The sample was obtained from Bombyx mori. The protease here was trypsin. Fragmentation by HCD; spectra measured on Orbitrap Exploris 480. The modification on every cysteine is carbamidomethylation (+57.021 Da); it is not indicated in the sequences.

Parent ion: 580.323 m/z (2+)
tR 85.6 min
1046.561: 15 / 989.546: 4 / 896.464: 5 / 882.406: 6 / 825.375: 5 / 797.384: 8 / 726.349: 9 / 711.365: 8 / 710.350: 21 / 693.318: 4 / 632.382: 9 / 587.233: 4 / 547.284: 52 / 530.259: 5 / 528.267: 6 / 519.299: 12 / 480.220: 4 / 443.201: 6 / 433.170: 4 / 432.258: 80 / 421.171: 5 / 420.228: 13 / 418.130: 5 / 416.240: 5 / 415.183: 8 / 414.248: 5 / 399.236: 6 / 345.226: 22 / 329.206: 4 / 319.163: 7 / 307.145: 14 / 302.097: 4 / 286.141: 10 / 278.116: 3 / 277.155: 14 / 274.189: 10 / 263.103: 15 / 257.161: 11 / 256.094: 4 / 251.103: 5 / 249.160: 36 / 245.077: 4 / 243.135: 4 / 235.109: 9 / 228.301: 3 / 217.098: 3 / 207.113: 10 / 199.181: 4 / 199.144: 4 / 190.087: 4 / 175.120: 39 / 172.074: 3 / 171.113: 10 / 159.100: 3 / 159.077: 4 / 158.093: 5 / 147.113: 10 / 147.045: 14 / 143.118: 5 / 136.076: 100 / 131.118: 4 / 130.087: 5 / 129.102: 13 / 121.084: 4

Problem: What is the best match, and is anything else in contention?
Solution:
1. IGDELIVLCK	very high, 99%

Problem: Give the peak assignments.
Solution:
147.11 → y1
307.15 → y2
420.23 → y3
519.30 → y4
632.38 → y5
989.55 → y8
1046.56 → y9
171.11 → b2
286.14 → b3
415.18 → b4
528.27 → b5
129.10 → y1-H2O
130.09 → y1-NH3
143.12 → a2